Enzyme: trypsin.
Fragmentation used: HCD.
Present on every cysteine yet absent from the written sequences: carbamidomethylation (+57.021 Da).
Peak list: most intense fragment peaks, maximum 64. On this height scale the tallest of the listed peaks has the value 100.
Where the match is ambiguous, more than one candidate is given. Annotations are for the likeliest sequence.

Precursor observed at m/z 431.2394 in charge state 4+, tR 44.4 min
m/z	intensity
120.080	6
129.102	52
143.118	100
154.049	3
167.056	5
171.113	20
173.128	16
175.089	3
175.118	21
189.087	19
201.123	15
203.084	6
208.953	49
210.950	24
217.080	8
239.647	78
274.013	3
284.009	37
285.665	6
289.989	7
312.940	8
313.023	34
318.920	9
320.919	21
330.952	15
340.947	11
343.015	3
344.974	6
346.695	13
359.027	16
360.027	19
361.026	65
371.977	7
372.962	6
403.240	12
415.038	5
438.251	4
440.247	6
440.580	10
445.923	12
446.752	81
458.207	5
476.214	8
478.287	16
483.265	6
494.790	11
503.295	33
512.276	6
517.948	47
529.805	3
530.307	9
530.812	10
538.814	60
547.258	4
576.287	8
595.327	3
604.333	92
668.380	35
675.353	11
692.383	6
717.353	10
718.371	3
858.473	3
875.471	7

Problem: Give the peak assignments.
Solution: immonium F at 120.080 | a2 at 143.118 | b2 at 171.113 | int LS-CO at 173.128 | int MA-CO at 175.089 | y1 at 175.118 | int SE-CO at 189.087 | int LS at 201.123 | int MA at 203.084 | int SE at 217.080 | y3++ at 239.647 | y5++ at 346.695 | y6++ at 403.240 | y11+++ at 445.923 | y7++ at 446.752 | int SEKM at 476.214 | y3 at 478.287 | y8++ at 503.295 | y13+++ at 517.948 | y9-H2O++ at 529.805 | y9++ at 538.814 | y4-NH3 at 576.287 | y10-H2O++ at 595.327 | y10++ at 604.333 | y11++ at 668.380 | y5-NH3 at 675.353 | y5 at 692.383 | b7 at 717.353 | y7-NH3 at 875.471

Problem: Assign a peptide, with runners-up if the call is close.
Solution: GLSEKMALSIVDFRR - 0.99

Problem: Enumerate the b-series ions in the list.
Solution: b2 and b7.

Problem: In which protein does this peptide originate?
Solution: Endonuclease/exonuclease/phosphatase family domain-containing protein 1 (EEPD1, Q7L9B9), residues 152 to 166.

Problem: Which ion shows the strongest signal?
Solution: That's a2 at m/z 143.118, in other words the first 2 residues (GL), charge 1+, minus CO.